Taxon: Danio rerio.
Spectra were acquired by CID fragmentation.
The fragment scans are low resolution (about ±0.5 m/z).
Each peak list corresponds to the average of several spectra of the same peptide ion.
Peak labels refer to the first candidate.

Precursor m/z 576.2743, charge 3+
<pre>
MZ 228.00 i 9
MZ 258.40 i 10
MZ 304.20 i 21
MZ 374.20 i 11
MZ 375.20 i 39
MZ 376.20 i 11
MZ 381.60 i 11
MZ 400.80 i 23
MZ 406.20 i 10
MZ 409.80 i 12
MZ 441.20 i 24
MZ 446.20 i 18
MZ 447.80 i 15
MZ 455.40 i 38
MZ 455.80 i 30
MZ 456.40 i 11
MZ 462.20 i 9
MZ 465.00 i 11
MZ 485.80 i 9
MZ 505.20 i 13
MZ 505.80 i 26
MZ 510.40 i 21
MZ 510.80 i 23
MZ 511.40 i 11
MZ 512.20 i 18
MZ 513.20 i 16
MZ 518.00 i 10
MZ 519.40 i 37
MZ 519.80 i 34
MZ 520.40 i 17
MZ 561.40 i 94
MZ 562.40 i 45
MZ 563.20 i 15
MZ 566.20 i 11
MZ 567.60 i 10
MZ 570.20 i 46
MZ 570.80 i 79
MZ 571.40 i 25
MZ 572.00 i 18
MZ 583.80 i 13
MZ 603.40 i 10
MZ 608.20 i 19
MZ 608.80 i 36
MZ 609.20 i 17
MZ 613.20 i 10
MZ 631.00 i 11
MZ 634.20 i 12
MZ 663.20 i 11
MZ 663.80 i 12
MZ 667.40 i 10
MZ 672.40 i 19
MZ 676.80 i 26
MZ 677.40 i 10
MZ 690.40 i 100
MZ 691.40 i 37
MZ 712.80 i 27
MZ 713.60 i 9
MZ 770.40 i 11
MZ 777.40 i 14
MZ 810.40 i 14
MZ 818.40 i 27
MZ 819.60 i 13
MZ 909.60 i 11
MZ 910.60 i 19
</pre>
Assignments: [(304.20, "y2+ +ER"), (375.20, "y3+ +A"), (561.40, "y4+ +W"), (690.40, "y5+ +E"), (818.40, "y6+ +Q"), (512.20, "b4+"), (455.40, "b8++"), (519.40, "b9++ +Q"), (583.80, "b10++ +E"), (676.80, "b11++ +W"), (376.20, "y3+ M+1"), (562.40, "y4+ M+1"), (691.40, "y5+ M+1"), (819.60, "y6+ M+1")]
Suggested sequence: VQHFPGGWQEWAER (near certain, 99%)
Elemental formula: C80H107N23O21
Theoretical neutral mass: 1725.8012 Da
Intensity explained: 37%
Order not shown by the fragments: V1-F4, P5-W8, E13-R14